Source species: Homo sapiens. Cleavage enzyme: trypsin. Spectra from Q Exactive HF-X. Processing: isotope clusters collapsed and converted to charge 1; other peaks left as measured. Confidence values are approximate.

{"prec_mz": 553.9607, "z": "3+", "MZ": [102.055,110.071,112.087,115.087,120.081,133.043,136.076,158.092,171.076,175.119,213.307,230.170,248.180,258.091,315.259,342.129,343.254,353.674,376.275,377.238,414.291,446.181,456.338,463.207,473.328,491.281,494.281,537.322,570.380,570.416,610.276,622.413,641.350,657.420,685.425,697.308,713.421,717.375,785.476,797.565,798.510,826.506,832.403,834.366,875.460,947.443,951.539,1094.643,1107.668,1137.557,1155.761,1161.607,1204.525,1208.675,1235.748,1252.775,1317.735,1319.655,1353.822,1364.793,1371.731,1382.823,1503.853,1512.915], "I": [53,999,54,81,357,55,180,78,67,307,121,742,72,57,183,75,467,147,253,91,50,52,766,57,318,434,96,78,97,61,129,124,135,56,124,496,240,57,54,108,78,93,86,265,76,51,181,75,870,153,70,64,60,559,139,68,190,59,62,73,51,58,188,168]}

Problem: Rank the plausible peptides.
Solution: [+229.1629]-LLPC[+57.0215]LHSFC[+57.0215]QR, firm

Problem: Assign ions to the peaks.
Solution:
mz,ion
110.071,immonium H
112.087,immonium R-NH3
120.081,immonium F
133.043,immonium C(cam)
158.092,y1-NH3
175.119,y1
230.170,cleaved tag
315.259,a1
343.254,b1
446.181,y3-NH3
456.338,b2
463.207,y3
610.276,y4
685.425,a4
697.308,y5
713.421,b4
798.510,a5
826.506,b5
834.366,y6
947.443,y7
1204.525,y9

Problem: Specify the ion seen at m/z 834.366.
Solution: The m/z 834.366 peak is y6, meaning the last 6 residues (HSFCQR), charge 1+.

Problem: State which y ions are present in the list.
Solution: y1, y3, y4, y5, y6, y7 and y9.

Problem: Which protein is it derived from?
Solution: Transcription intermediary factor 1-alpha (TRIM24, O15164), residues 70 to 80.